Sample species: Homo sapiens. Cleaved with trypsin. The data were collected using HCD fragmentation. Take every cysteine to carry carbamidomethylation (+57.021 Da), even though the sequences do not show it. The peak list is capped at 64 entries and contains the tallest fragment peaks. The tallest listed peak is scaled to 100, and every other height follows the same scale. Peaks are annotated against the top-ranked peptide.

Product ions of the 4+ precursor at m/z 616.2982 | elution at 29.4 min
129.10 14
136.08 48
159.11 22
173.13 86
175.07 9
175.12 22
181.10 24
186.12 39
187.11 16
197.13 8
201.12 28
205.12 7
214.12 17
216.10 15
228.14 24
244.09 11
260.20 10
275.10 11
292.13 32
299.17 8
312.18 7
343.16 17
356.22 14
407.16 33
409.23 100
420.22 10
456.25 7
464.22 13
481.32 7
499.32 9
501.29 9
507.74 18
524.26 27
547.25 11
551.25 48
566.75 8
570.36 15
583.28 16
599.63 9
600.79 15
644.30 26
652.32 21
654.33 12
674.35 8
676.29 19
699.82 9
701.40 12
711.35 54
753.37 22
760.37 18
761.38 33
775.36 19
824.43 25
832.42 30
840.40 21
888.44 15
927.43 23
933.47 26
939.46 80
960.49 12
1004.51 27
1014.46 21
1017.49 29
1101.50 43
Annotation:
175.12 y1 +R
312.18 y2 +H
409.23 y3 +P
205.12 y3++
524.26 y4 +D
652.32 y5 +Q
753.37 y6 +T
840.40 y7 +S
927.43 y8 +S
464.22 y8++
1014.46 y9 +S
507.74 y9++
1101.50 y10 +S
551.25 y10++
600.79 y11++ +V
644.30 y12++ +S
201.12 b2 +SL
499.32 b5 +GKL
570.36 b6 +A
701.40 b7 +M
960.49 b10 +GSD
699.82 y13-NH3++
481.32 b5-H2O
173.13 a2
159.11 int(SV-CO)
175.07 int(SS)
186.12 int(GK)
187.11 int(SV)
216.10 int(SQ)
244.09 int(QD)
Interpretation: SLGKLAMGSDSQSVSSSSTQDPHR
Certainty: 99%
Next best: none found
PTMs: none
Calculated monoisotopic mass: 2461.1503 Da
Precursor error: +5.4 ppm
Matched intensity: 50%
Backbone bonds with an ion: 17 of 23